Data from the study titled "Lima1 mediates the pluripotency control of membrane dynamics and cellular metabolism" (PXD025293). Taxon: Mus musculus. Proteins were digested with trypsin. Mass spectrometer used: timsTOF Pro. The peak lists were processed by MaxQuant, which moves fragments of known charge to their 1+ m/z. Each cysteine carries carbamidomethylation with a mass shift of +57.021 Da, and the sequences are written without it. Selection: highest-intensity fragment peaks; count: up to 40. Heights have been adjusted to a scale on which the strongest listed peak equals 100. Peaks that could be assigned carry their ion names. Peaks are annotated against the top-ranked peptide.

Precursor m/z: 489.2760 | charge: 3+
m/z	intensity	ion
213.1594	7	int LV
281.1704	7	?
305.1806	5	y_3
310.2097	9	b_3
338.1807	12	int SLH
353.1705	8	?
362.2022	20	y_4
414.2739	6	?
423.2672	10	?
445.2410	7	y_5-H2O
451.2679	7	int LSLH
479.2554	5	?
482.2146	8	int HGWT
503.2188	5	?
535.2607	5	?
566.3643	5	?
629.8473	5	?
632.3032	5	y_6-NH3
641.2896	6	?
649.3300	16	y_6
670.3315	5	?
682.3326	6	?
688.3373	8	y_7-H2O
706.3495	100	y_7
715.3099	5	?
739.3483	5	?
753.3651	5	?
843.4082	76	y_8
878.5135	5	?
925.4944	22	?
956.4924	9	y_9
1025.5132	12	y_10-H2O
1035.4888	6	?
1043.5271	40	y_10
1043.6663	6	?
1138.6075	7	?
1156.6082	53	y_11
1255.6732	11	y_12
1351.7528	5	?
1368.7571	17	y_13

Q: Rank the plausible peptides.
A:
#1 PLVLSLHGWTGTGK, firm

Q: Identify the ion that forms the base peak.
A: m/z 706.3495, ion y_7, the last 7 residues (GWTGTGK), charge 1+.